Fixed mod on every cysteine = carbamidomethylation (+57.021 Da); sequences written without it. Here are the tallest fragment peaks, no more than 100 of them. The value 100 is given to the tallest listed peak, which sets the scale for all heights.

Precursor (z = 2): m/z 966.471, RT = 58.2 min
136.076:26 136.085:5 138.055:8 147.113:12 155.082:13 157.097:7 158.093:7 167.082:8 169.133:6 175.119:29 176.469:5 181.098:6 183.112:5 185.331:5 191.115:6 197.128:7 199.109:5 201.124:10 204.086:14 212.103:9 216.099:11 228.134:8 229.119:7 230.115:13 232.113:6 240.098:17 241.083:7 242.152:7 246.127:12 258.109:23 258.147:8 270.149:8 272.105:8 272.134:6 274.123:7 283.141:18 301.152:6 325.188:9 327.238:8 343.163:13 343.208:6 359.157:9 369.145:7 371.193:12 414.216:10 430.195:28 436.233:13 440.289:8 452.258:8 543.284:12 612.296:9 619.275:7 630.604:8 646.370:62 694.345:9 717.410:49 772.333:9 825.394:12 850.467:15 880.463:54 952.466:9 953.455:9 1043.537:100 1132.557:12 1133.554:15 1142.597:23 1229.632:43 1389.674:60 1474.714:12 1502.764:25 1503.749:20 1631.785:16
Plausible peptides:
* ATQELCSVYYAPINFR	very strong
Elemental formula: C87H130N22O26S; Calculated monoisotopic mass: 1930.9247 Da; Share of listed intensity explained: 66%; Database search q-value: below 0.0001; Order not fixed by the main ion series: A1-Q3, P12-I13, N14-F15
Explained peaks:
1043.54 y8
646.37 y5
1389.67 y11
880.46 y7
717.41 y6
1229.63 y10
175.12 y1
430.20 b4
136.08 imm(Y)
1502.76 y12
1142.60 y9
258.11 int(QE)
283.14 b3-H2O
240.10 int(QE-H2O)
1631.79 y13
230.12 int(TQ)
436.23 y3
155.08 b2-H2O
371.19 int(QEL)
246.13 int(LC-CO)
543.28 b5
212.10 int(TQ-H2O)
772.33 b7-H2O
359.16 int(TQE)
325.19 int(PIN)
228.13 int(IN)
274.12 int(LC)
158.09 y1-NH3
301.15 b3

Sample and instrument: Proteins were cut into peptides with trypsin. Precursors were fragmented using HCD.